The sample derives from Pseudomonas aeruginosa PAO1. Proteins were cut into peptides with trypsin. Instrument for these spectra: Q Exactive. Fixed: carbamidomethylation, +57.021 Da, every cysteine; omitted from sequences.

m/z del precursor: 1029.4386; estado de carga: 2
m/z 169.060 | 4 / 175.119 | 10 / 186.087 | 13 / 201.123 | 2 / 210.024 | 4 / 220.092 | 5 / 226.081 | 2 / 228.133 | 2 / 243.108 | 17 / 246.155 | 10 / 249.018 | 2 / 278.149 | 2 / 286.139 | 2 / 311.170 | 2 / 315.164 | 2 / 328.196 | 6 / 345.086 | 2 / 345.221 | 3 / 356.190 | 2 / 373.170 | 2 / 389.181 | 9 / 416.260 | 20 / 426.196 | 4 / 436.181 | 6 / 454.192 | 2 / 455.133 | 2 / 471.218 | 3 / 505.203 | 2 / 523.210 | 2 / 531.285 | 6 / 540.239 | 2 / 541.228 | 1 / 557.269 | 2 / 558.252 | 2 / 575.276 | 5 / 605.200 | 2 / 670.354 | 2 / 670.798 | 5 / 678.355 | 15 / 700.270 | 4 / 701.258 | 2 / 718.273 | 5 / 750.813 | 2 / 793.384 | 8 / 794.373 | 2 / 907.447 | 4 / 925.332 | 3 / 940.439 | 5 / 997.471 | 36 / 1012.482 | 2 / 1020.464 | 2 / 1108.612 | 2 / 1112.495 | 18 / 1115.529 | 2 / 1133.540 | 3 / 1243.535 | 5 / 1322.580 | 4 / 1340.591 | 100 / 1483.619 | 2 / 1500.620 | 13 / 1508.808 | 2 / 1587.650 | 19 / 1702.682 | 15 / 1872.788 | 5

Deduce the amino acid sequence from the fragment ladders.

Precursor m/z 1029.4386 at 2+ works out to 2056.863 Da neutral mass.

The y ions, taken from the C-terminus, build up from water plus a proton (19.018):
y1 175.119: +156.101 = R
y2 246.155: +71.036 = A
y3 345.221: +99.066 = V
y4 416.260: +71.039 = A
y5 531.285: +115.025 = D
y6 678.355: +147.070 = F
y7 793.384: +115.029 = D
y9 997.471: +204.087 = a gap that could be F + G
y10 1112.495: +115.024 = D
y11 1243.535: +131.040 = M
y12 1340.591: +97.056 = P
y13 1500.620: +160.029 = C(+57.02)
y14 1587.650: +87.030 = S
y15 1702.682: +115.032 = D
y17 1872.788: +170.106 = a gap that could be A + V, or G + L/I
Whole peptide (MH+) minus the last y ion: 185.08 = a gap that could be A + N, or G + Q

The b ladder begins at 1.007 (a proton) and is read from the N-terminus:
b2 186.087: +185.080 = a gap that could be A + N, or G + Q
b3 243.108: +57.021 = G
b4 356.190: +113.082 = L/I
b5 471.218: +115.028 = D
b6 558.252: +87.034 = S
b7 718.273: +160.021 = C(+57.02)

Reading, N- to C-terminus: [gap 185.080]GLDSCPMD[gap 204.087]DFDAVAR (unresolved stretches are given as masses). Read L as L or I.

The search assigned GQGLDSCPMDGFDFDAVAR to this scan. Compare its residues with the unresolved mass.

GQ accounts for the 185.080 gap (calc. 185.080).
GF accounts for the 204.087 gap (calc. 204.090).
Calculated mass 2056.862 Da; observed 2056.863 Da.

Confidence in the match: secure
Ions assigned: b2-17 (169.060) | y1 (175.119) | b2 (186.087) | b3-17 (226.081) | b3 (243.108) | y2 (246.155) | internal-GLD (286.139) | y3-17 (328.196) | y3 (345.221) | b4 (356.190) | internal-GLDS (373.170) | y4 (416.260) | b5-17 (454.192) | b5 (471.218) | y5 (531.285) | b6-18 (540.239) | b6-17 (541.228) | b6 (558.252) | y12^2 (670.798) | y6 (678.355) | b7-18 (700.270) | b7-17 (701.258) | b7 (718.273) | y13^2 (750.813) | y7 (793.384) | y9 (997.471) | y10 (1112.495) | y11 (1243.535) | y12-18 (1322.580) | y12 (1340.591) | y13 (1500.620) | y14 (1587.650) | y15 (1702.682) | y17 (1872.788)